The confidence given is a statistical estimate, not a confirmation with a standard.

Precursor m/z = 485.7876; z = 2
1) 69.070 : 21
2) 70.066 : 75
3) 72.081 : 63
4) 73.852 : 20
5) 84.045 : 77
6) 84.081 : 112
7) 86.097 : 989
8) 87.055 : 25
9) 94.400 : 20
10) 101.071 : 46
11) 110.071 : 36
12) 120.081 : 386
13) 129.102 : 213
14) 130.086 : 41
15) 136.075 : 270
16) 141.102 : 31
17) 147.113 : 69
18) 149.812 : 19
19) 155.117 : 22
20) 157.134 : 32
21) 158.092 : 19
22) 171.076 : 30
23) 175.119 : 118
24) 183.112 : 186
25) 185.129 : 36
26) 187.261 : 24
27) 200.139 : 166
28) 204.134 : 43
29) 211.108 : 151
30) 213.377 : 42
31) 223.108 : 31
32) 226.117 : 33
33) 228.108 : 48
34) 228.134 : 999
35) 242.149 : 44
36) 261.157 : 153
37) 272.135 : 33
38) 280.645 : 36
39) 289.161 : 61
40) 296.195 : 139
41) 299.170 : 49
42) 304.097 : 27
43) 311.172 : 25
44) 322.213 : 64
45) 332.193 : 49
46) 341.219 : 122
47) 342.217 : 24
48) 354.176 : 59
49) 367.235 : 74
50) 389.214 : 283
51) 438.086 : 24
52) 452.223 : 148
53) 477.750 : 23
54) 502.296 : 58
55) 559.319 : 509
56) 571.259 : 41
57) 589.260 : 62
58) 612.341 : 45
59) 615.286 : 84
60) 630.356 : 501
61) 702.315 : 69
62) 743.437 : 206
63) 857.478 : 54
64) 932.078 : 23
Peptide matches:
- LNIAGIGAGGK, almost certain
Mods: none; Molecular formula: C42H75N13O13; Calculated monoisotopic mass: 969.5607 Da; Bonds covered: 10 of 10; Measured neutral mass: 969.561 Da; Residues whose order the peaks leave open: none
Peak assignments: 147.113 y1; 204.134 y2; 261.157 y3; 332.193 y4; 389.214 y5; 502.296 y6; 559.319 y7; 630.356 y8; 743.437 y9; 857.478 y10; 228.134 b2; 341.219 b3; 129.102 y1-H2O; 130.086 y1-NH3; 211.108 b2-NH3; 200.139 a2; 157.134 IA-CO internal; 185.129 IA internal; 242.149 IAG internal; 299.170 NIA internal; 84.081 immonium K-NH3; 86.097 immonium L/I; 87.055 immonium N

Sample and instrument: Sample origin: Maribacter sp. MAR_2009_72. Experimental condition: strain: MAR_2009_72 (DSM 29384); material: cells; medium: HaHa_100V with 0.3 g/L casamino acids; treatment: galactose; dose: 2 g/L; time: harvest at OD600 0.25. Proteins were subjected to digestion with trypsin. Peptides were fragmented with HCD and the spectra were recorded on Q Exactive HF.